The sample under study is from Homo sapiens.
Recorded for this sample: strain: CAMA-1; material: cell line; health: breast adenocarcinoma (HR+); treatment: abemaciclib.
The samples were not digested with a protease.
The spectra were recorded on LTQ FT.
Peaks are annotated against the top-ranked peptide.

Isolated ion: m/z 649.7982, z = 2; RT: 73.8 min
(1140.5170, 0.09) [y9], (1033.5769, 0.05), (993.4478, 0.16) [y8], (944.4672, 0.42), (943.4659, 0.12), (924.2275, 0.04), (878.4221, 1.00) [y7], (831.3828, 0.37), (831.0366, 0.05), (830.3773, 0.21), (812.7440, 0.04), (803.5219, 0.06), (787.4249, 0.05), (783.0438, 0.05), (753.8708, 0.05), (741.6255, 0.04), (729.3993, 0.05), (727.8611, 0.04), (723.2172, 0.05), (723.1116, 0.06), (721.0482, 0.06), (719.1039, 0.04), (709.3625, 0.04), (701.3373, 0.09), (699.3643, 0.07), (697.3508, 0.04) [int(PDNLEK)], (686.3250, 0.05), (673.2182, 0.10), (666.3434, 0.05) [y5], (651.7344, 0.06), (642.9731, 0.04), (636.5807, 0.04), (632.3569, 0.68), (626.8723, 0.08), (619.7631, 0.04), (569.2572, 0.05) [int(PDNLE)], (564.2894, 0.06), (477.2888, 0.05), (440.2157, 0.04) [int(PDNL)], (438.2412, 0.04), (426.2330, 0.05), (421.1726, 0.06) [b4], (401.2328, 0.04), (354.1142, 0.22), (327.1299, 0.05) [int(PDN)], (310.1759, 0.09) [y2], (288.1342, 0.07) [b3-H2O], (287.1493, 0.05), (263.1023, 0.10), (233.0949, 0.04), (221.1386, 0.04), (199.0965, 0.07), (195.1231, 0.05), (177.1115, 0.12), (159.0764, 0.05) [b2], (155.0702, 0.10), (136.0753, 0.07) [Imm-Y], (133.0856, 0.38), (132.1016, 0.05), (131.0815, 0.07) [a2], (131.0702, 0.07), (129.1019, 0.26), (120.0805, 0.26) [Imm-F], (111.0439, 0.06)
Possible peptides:
  GTFDPDNLEKY (confidence 99%)
PTMs: none | Elemental formula: C58H83N13O21 | Calculated mass: 1297.5826 Da | Intensity explained: 30% | Bond coverage: 5 of 10 | Source protein: Large ribosomal subunit protein mL41 (MRPL41, Q8IXM3) | Residues: 107-117 | Order not fixed by the main ion series: G1-T2, P5-D6, N7-E9, K10-Y11